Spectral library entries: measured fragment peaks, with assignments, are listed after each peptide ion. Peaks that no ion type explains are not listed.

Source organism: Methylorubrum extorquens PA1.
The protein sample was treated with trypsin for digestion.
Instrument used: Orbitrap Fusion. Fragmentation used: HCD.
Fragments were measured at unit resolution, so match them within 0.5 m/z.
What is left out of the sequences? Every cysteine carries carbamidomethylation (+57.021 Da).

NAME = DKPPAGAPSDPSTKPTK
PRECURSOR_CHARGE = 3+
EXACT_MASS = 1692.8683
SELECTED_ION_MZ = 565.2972
129.12; 0.74 "y(1)-18"
147.20; 0.25 "y(1)"
171.24; 0.18 "b(3)^2"
226.12; 0.46 "b(2)-18"
244.02; 0.16 "b(2)"
248.12; 0.18 "y(2)"
319.28; 0.23 "b(7)^2"
379.75; 0.75 "y(7)^2"
468.76; 0.15 "b(10)^2"
481.21; 0.16 "y(9)^2 or a(5)"
484.35; 0.80 "y(15)^3"
529.26; 0.51 "y(10)^2"
559.43; 0.43 "precursor-18^3"
611.48; 0.23 "b(13)^2"
637.34; 0.22 "b(7)"
661.31; 0.16 "y(6)"
677.39; 0.22 "y(14)^2"
725.85; 1.00 "y(15)^2"
758.48; 0.53 "y(7)"
936.56; 0.17 "b(10)"
Confidence: 0.99